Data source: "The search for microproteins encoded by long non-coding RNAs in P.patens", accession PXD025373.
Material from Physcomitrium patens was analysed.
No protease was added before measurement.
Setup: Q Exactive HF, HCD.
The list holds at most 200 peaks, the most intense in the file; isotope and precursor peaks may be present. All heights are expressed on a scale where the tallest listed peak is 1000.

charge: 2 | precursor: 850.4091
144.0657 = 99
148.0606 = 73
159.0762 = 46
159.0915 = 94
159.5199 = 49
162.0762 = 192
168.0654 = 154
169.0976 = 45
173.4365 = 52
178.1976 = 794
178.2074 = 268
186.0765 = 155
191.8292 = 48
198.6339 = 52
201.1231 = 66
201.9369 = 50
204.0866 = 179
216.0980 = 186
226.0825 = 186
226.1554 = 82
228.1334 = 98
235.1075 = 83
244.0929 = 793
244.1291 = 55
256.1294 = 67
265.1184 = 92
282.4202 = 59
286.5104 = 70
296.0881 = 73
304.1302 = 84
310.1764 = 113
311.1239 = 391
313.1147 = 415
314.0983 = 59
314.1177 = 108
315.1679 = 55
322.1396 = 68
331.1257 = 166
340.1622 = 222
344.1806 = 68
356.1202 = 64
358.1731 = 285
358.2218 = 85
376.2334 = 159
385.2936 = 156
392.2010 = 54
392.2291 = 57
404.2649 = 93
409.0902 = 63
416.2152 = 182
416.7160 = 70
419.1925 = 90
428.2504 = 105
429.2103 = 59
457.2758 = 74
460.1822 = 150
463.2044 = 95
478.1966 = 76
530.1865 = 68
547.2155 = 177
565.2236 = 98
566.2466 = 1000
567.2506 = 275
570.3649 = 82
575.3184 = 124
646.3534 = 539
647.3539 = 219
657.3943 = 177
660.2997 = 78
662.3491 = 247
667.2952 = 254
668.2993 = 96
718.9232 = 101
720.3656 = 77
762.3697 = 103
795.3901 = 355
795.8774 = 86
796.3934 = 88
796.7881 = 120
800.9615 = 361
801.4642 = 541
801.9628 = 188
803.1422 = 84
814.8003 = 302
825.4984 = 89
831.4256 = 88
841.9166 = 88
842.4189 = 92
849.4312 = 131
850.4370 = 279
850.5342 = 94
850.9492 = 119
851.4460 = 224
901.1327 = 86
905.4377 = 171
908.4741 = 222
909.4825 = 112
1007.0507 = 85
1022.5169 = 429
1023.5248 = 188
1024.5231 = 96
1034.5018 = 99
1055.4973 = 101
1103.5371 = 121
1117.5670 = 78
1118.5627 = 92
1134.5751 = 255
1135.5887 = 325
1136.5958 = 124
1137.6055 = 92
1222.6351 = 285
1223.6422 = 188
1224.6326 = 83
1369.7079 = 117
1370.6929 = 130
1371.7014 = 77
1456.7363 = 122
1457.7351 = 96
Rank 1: NESFSINLKTPGTYE 99%
Chemical formula: C75H114N18O27
Monoisotopic mass: 1698.8101 Da
Intensity explained: 44%
Backbone bonds with an ion: 11 of 14
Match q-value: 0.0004
Protein match: Plastocyanin (LOC112274486, A9RT82)
Matched peaks: y1 148.0606, internal GT 159.0762, internal SI 201.1231, a2 216.0980, b2-H2O 226.0825, internal IN 228.1334, internal SF 235.1075, b2 244.0929, internal TPG 256.1294, internal TY 265.1184, internal SFS-H2O 304.1302, y2 311.1239, b3-H2O 313.1147, b3-NH3 314.0983, b3-H2O iso1 314.1177, internal SIN 315.1679, internal SFS 322.1396, b3 331.1257, internal PGTY 419.1925, internal SINL 428.2504, internal NLKT 457.2758, b4-H2O 460.1822, b4 478.1966, b5-H2O 547.2155, b5 565.2236, y5 566.2466, y5 iso1 567.2506, b6-H2O 660.2997, y6 667.2952, y6 iso1 668.2993, y7 795.3901, y7 iso1 796.3934, b8 905.4377, y8 908.4741, y8 iso1 909.4825, y9 1022.5169, y9 iso1 1023.5248, y9 iso2 1024.5231, b10 1134.5751, y11 1222.6351, y11 iso1 1223.6422, y12 1369.7079, y13 1456.7363, y13 iso1 1457.7351